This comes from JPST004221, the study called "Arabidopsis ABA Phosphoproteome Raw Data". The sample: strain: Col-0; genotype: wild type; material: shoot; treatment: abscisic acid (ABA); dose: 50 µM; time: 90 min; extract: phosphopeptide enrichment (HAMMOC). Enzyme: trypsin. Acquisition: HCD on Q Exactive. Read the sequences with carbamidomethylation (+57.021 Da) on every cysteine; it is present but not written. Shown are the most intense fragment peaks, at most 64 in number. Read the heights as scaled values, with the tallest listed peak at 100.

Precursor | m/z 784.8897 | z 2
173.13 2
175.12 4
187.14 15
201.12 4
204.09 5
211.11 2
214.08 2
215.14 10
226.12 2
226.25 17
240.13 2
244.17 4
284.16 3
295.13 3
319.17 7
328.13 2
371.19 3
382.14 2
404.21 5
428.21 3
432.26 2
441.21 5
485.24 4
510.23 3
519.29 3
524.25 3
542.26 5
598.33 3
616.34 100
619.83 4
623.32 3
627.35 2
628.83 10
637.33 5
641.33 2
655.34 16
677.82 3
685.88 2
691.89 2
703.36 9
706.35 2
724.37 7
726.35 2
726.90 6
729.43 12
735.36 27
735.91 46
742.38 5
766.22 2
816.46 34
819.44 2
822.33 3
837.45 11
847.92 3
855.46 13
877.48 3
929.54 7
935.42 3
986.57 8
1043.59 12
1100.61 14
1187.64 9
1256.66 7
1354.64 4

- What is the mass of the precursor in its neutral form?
  Using (m/z − 1.00728) × 2, the mass is 1567.765 Da.

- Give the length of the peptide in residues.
  Number of residues: 16.

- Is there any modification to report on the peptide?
  Yes - phosphorylation on S3.

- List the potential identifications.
  TLS(+79.97)SGGGLSIPSLGSR, 99%

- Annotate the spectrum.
  173.13 -> int(LS-CO) | 175.12 -> y1+ | 187.14 -> a2+ | 201.12 -> int(LS) | 215.14 -> b2+ | 284.16 -> b3-H3PO4+ | 319.17 -> y3+ | 371.19 -> b4-H3PO4+ | 382.14 -> b3+ | 428.21 -> b5-H3PO4+ | 432.26 -> y4+ | 485.24 -> b6-H3PO4+ | 519.29 -> y5+ | 542.26 -> b7-H3PO4+ | 598.33 -> y6-H2O+ | 616.34 -> y6+ | 628.83 -> y14-H3PO4++ | 655.34 -> b8-H3PO4+ | 677.82 -> y14++ | 729.43 -> y7+ | 735.91 -> p-H3PO4++ | 742.38 -> b9-H3PO4+ | 816.46 -> y8+ | 822.33 -> b9-H2O+ | 855.46 -> b10-H3PO4+ | 929.54 -> y9+ | 935.42 -> b10-H2O+ | 986.57 -> y10+ | 1043.59 -> y11+ | 1100.61 -> y12+ | 1187.64 -> y13+ | 1256.66 -> y14-H3PO4+ | 1354.64 -> y14+